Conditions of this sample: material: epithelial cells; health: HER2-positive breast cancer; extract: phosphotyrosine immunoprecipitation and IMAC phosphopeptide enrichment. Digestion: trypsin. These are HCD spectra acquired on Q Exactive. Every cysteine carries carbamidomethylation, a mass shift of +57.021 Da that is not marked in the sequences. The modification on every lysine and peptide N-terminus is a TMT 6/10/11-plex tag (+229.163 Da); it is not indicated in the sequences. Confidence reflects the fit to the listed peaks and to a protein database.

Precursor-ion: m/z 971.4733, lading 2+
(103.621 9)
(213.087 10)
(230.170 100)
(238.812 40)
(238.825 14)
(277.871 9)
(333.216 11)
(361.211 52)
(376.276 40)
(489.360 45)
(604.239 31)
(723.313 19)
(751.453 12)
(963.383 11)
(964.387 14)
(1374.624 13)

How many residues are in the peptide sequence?
The peptide has 11 residues.

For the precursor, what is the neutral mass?
Take the m/z, subtract 1.00728, multiply what remains by 2, and you get 1940.932 Da.

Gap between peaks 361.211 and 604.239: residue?
The gap is 243.028, which matches tyrosine (Y) with phosphorylation, residue mass 243.030.

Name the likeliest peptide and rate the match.
MY(+79.97)FPDVEFDIK (prob. 99%)

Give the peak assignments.
m/z 213.087: int. PD
m/z 230.170: tag ion
m/z 333.216: a1
m/z 361.211: b1
m/z 376.276: y1
m/z 489.360: y2
m/z 604.239: b2
m/z 723.313: a3
m/z 751.453: y4
m/z 963.383: b5

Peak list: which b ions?
b1, b2 and b5.

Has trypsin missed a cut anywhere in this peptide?
The peptide contains none.